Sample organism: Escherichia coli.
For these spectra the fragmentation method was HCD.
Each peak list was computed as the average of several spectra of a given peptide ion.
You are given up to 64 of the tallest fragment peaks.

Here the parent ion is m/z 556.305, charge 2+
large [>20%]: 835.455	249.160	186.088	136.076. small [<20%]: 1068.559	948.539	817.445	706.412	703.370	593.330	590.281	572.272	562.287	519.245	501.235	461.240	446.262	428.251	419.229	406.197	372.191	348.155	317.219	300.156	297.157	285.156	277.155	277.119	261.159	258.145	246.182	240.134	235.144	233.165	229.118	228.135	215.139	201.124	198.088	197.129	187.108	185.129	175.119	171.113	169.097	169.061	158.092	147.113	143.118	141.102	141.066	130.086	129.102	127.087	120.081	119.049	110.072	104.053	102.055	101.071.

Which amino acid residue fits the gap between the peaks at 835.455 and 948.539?
Taking the difference yields 113.084, in agreement with leucine or isoleucine (L/I), residue mass 113.084.

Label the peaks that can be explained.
{"147.113": "y1", "246.182": "y2", "317.219": "y3", "446.262": "y4", "593.330": "y5", "706.412": "y6", "835.455": "y7", "948.539": "y8", "277.155": "b2", "406.197": "b3", "129.102": "y1-18", "130.086": "y1-17", "428.251": "y4-18", "817.445": "y7-18", "249.160": "a2", "143.118": "int AV-28", "171.113": "int AV", "233.165": "int IF-28", "261.159": "int IF", "277.119": "int FE", "300.156": "int EAV", "348.155": "int FEA", "461.240": "int IFEA", "519.245": "int EIFE", "102.055": "imm E", "120.081": "imm F", "136.076": "imm Y"}

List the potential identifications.
YLEIFEAVK, probability 99%

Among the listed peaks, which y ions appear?
y1, y2, y3, y4, y5, y6, y7 and y8.

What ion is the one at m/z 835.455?
Ion: y7. m/z: 835.455. Corresponds to the last 7 residues (EIFEAVK), charge 1+.